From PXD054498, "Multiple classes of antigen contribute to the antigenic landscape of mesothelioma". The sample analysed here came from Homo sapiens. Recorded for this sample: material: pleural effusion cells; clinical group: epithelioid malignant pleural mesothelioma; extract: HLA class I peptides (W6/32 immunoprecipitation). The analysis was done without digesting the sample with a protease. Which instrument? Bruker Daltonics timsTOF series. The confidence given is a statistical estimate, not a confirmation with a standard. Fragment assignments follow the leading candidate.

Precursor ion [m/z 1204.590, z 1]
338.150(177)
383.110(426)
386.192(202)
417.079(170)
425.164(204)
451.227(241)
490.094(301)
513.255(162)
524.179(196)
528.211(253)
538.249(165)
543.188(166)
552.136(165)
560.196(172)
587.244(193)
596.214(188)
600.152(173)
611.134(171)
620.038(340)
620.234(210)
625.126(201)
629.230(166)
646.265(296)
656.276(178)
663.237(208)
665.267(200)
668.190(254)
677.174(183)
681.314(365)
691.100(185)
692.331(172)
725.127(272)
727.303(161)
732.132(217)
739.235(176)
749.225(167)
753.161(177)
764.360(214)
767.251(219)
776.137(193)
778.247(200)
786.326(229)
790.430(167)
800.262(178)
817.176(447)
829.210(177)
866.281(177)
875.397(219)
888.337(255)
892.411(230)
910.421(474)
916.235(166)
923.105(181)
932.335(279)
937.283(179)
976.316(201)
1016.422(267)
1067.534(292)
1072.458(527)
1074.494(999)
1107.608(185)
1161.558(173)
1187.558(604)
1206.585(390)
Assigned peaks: 1067.534: y9, 338.150: b3, 451.227: b4, 681.314: b6, 910.421: b8, 764.360: b7-H2O, 892.411: b8-H2O, 1187.558: precursor-NH3
Likeliest peptide: HEALETTQYL
Est. probability: 0.90
Not ruled out: none
Mods: none; Formula: C53H81N13O19; Matched intensity: 17%; Organism: Homo sapiens; Neutral mass: 1203.583 Da; Residues the ladder does not order: E2-A3, E5-T6, T7-Q8, Y9-L10